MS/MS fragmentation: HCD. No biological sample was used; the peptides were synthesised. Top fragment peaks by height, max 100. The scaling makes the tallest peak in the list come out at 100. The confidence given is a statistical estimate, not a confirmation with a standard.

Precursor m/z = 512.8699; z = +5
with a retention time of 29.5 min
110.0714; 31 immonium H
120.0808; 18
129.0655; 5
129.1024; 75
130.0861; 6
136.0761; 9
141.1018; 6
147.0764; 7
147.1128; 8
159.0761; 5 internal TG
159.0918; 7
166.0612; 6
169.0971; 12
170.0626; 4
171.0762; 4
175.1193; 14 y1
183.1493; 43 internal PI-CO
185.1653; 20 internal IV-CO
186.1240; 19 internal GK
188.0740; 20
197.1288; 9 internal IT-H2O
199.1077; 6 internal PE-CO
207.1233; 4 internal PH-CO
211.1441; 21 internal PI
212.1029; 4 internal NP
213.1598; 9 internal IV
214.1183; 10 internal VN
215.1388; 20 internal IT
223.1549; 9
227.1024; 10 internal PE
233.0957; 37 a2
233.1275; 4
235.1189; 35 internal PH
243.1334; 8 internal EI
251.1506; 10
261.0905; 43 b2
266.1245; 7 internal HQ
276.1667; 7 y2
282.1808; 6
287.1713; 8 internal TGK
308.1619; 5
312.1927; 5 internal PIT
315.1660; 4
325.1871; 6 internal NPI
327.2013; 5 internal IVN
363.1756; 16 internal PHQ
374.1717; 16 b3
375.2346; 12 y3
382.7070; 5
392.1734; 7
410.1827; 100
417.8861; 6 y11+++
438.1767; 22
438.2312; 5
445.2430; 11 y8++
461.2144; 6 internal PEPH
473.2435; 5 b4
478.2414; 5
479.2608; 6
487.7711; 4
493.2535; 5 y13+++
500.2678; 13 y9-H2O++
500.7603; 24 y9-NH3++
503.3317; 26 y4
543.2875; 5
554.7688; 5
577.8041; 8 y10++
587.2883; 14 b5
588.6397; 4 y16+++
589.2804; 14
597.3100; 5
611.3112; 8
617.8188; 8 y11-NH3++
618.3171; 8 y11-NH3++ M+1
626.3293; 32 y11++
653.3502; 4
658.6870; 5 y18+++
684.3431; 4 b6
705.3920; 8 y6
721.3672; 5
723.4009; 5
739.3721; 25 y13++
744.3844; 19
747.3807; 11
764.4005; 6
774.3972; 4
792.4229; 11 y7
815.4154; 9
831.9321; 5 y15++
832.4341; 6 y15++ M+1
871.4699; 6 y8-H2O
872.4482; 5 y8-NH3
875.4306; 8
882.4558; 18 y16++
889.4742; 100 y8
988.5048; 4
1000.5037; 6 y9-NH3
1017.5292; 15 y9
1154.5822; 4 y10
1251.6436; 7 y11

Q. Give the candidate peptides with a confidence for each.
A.
- MEIVNPITGKPEPHQPSSDKVTR (confidence 0.99)